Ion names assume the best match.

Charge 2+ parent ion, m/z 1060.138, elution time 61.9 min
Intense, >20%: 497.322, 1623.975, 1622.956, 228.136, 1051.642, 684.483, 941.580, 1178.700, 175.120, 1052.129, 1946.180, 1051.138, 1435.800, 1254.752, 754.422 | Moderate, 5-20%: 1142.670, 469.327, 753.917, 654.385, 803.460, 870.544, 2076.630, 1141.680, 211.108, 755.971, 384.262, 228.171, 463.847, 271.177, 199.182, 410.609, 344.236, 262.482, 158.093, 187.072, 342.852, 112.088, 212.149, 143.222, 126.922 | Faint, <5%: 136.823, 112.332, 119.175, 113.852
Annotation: 112.088 (immonium R-17) | 158.093 (y1-17) | 175.120 (y1) | 187.072 (internal-GE) | 211.108 (b2-17) | 228.136 (b2) | 271.177 (y2-17) | 384.262 (y3-17) | 469.327 (a4) | 497.322 (b4) | 654.385 (y13-18(2+)) | 684.483 (y6) | 753.917 (b15(2+)) | 803.460 (b16(2+)) | 870.544 (y8) | 941.580 (y9) | 1051.138 (p-18(2+)) | 1051.642 (p-17(2+)) | 1141.680 (y11) | 1178.700 (b11) | 1254.752 (y12) | 1435.800 (b14) | 1622.956 (y16)
Putative IDs: {"VQLRPLSALAEAGEAVLLLR": "very strong"}
Mods: none | Calculated monoisotopic mass: 2118.2525 Da | Protein match: Uncharacterized protein KIAA2013 (KIAA2013, Q8IYS2) | Position in protein: 126-145 | Taxon: Homo sapiens | Precursor neutral mass: 2118.261 Da | Order taken from the database: V1-Q2, L3-R4, P5-A8, A10-E11, G13-E14

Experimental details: The sample under study is from Homo sapiens. How were the ions fragmented? By HCD.